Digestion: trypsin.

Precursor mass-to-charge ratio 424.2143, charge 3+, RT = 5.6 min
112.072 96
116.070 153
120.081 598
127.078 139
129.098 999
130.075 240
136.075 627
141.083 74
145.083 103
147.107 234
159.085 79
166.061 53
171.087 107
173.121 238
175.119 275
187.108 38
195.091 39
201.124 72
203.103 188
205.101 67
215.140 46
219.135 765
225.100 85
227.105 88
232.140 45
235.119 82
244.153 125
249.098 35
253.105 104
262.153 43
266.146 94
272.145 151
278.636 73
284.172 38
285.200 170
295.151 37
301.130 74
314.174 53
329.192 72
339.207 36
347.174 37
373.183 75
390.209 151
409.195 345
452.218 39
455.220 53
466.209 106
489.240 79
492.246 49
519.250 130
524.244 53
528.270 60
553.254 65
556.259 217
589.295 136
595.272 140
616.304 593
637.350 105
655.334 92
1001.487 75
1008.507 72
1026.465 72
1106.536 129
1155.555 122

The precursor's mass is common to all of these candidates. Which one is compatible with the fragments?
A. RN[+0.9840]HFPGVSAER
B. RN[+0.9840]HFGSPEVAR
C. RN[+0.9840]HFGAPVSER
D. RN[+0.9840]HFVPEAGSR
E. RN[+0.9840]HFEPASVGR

The answer is D. Matched ions (b and y): 5 for A, 5 for B, 5 for C, 10 for D and 6 for E.

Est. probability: 0.98
Fragment assignments: 175.119: y1, 262.153: y2, 390.209: y4, 519.250: y5, 616.304: y6, 409.195: b3, 205.101: b3++, 556.259: b4, 278.636: b4++, 655.334: b5, 373.183: y4-NH3, 528.270: a4, 120.081: immonium F